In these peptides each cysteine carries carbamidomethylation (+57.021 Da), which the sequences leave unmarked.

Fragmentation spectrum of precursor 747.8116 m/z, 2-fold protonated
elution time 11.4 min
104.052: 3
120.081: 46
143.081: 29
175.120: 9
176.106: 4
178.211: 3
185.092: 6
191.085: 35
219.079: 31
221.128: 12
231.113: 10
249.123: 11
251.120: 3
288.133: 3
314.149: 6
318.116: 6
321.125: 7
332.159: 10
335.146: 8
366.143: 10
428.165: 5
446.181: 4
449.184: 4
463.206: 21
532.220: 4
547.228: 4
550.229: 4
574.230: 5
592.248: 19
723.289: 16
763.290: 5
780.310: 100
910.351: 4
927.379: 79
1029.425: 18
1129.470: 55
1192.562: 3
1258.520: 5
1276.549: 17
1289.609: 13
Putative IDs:
1. SMFTTFGMEQCR [high]
PTMs: only the fixed ones; Calculated mass: 1493.6101 Da; Explained intensity: 80%
Peak assignments:
104.052: imm M
120.081: imm F
175.120: y1
191.085: a2
219.079: b2
221.128: int(FT-CO)
231.113: int(FT-H2O)
249.123: int(FT)
335.146: y2
366.143: b3
446.181: y3-NH3
449.184: b4-H2O
463.206: y3
550.229: b5-H2O
592.248: y4
723.289: y5
763.290: y6-NH3
780.310: y6
910.351: y7-NH3
927.379: y7
1129.470: y9
1258.520: y10-H2O
1276.549: y10

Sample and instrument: Conditions of this sample: material: cells. Protein digestion was performed with trypsin. The instrument was Orbitrap Fusion Lumos.